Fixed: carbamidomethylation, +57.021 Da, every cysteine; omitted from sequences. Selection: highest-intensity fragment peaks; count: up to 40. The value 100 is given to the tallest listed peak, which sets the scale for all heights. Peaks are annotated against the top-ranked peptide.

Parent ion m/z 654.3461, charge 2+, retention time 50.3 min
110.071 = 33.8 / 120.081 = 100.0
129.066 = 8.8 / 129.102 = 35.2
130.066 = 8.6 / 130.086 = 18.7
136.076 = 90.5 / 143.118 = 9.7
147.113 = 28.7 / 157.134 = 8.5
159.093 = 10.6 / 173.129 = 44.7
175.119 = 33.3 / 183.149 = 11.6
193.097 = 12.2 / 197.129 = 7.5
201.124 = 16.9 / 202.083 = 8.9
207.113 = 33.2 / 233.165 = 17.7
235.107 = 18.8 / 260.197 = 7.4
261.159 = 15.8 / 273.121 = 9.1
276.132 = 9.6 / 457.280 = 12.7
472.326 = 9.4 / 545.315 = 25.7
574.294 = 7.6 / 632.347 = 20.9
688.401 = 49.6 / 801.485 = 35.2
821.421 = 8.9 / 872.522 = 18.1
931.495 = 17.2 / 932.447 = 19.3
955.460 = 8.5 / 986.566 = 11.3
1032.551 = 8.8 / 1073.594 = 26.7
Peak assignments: 175.119 y1+; 472.326 y4+; 688.401 y6+; 801.485 y7+; 872.522 y8+; 986.566 y9+; 1073.594 y10+; 235.107 b2+; 207.113 a2+; 273.121 internal ASN; 136.076 immonium Y
Proposed peptide: YASNAISEALIR, probability 0.90
Formula: C57H94N16O19
Precursor error: -8.0 ppm
Bonds covered: 7 of 11
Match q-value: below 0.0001
Source protein: Aspartyl aminopeptidase (DNPEP, G1T3E6)
Residues: 384-395
Organism: Oryctolagus cuniculus

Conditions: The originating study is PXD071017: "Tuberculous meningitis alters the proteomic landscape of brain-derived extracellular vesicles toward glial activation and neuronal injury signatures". The origin of the sample is Oryctolagus cuniculus. Sample details: material: brain-derived extracellular vesicles. Protease: trypsin. The instrument in this experiment was Orbitrap Exploris 240.